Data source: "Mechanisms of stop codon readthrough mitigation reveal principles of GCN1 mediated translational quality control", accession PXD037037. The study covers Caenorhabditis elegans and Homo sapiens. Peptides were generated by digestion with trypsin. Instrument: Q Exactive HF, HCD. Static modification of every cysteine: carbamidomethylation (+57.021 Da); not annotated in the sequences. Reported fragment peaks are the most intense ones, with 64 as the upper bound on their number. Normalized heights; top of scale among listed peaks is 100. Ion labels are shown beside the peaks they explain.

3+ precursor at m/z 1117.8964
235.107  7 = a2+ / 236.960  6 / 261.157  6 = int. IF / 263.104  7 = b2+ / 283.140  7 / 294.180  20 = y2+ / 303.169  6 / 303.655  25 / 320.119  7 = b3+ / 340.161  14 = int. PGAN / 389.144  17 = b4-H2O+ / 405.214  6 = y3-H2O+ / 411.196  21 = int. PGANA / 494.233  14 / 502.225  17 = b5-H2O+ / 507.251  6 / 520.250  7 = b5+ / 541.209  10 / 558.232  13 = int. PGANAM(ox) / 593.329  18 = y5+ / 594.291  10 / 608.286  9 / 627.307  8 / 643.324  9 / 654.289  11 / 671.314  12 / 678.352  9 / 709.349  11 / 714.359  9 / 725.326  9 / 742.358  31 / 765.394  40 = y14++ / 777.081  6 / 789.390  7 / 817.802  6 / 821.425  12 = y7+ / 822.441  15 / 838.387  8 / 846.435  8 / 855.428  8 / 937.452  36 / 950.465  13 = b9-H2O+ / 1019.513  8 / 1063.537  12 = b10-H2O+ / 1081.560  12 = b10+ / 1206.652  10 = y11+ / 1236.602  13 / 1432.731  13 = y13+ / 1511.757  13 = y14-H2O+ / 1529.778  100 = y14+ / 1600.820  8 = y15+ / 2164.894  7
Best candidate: DFGSIFSTLLPGANAM(ox)LAPPEGQTVLDGLEFK (prob. 90%)
Modified residues: oxidation on M16
Theoretical neutral mass: 3350.6744 Da
Matched intensity: 55%
Taxon: Homo sapiens
Observed mass: 3350.667 Da